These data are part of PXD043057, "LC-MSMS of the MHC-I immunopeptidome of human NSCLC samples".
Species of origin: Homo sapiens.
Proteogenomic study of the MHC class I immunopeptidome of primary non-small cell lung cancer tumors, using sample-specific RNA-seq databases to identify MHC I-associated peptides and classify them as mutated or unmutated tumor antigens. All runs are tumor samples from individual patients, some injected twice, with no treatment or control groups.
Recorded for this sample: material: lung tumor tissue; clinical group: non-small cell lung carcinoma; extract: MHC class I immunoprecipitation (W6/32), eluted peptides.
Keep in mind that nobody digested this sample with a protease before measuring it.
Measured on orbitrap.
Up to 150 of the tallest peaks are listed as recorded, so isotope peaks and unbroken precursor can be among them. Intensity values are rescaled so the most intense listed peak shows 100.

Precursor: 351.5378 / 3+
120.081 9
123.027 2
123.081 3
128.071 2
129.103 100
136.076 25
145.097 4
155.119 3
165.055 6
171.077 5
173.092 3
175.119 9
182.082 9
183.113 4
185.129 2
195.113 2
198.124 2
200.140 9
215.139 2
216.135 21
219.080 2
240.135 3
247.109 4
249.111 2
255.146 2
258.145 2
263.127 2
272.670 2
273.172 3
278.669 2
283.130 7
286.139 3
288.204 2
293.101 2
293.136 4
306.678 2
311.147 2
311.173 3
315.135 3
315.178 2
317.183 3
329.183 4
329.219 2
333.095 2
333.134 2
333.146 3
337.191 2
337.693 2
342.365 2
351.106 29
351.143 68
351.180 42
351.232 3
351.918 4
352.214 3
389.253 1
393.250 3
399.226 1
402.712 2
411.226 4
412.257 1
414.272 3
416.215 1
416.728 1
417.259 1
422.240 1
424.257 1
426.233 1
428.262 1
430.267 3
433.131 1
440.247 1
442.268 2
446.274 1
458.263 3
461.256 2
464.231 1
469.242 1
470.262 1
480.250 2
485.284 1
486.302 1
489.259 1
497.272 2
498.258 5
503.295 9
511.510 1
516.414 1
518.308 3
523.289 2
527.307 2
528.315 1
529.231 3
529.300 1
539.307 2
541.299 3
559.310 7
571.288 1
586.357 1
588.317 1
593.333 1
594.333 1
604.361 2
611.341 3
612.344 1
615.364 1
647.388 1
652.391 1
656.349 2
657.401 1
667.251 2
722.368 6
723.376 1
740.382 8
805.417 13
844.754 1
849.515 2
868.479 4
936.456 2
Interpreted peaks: [(182.082, "y1"), (283.130, "y2"), (411.226, "y3"), (498.258, "y4"), (611.341, "y5"), (740.382, "y6"), (868.479, "y7"), (470.262, "y8++"), (185.129, "b2"), (442.268, "b4"), (480.250, "y4-H2O"), (593.333, "y5-H2O"), (722.368, "y6-H2O"), (426.233, "y7-NH3++"), (461.256, "y8-H2O++"), (424.257, "b4-H2O"), (414.272, "a4"), (136.076, "Y immonium"), (594.333, "y5-H2O iso1"), (612.344, "y5 iso1"), (723.376, "y6-H2O iso1")]
First choice: IAKELSKTY (prob. 99%)
Formula: C48H81N11O15; Monoisotopic mass: 1051.5914 Da; Error: +0.2 ppm; Intensity explained: 15%; Bond coverage: 8 of 8; Protein match: E3 SUMO-protein ligase ZBED1 (ZBED1, O96006); Protein positions: 451-459; Species: Homo sapiens; Residues whose order the peaks leave open: none